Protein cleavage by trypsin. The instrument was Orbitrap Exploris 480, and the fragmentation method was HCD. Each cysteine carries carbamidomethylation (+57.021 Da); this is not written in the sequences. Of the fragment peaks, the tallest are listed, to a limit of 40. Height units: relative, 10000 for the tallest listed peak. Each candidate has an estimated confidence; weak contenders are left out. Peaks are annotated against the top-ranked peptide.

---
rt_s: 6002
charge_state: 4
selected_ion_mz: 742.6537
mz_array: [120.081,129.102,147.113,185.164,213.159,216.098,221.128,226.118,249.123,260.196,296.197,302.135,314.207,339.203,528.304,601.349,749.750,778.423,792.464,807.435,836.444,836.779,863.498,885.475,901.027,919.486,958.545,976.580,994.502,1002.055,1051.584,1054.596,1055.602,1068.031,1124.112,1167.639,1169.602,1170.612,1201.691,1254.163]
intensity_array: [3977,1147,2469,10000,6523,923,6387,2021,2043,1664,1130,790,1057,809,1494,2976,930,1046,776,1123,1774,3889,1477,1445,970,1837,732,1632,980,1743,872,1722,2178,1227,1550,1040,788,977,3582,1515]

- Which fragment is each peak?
  147.113,y1 +K
260.196,y2 +I
792.464,y7
863.498,y8 +A
976.580,y9 +L
1201.691,y11 +PQ
601.349,y11++
901.027,y16++
958.545,y17++ +D
1002.055,y18++ +S
1051.584,y19++ +V
778.423,y22+++ +SGS
807.435,y23+++ +S
1254.163,y24++ +S
836.444,y24+++
885.475,y25+++ +F
213.159,b2 +VL
314.207,b3 +T
129.102,y1-H2O
296.197,b3-H2O
185.164,a2
221.128,TF-CO internal
226.118,PQ internal
249.123,TF internal
302.135,VSD internal
339.203,PQL internal
120.081,imm. F
836.779,y24+++ iso1

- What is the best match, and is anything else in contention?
  VLTFSSSGSVSDHLVLHPQLATGNFIIK - 0.99

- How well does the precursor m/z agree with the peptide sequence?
  The deviation from the calculated m/z of 742.6539 is -0.3 ppm.

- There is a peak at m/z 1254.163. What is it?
  m/z 1254.163 is identified as y24++, representing the last 24 residues (SSSGSVSDHLVLHPQLATGNFIIK), charge 2+.

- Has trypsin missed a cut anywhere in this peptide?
  Missed sites: 0.

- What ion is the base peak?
  The signal at m/z 185.164 corresponds to a2, namely the first 2 residues (VL), charge 1+, minus CO.